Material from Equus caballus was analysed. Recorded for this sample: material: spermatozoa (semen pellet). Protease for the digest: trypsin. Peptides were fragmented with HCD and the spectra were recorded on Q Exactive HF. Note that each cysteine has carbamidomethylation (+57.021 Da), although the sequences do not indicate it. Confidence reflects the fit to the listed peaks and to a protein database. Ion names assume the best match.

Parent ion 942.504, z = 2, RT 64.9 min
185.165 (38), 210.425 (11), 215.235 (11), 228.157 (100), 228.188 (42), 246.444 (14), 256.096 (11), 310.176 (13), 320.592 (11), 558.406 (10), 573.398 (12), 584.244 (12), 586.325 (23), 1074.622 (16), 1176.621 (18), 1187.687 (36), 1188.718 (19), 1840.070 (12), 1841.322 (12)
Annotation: 573.398 -> y5, 1074.622 -> y10, 1187.687 -> y11, 584.244 -> b5, 256.096 -> b3-H2O
Top hit: ADSFYIIESGEVSILIK
Conf.: 0.90
Not ruled out: nothing close
Calculated mass: 1882.9928 Da; Explained intensity: 21%; Order not fixed by the main ion series: A1-Y5, E8-V12, S13-K17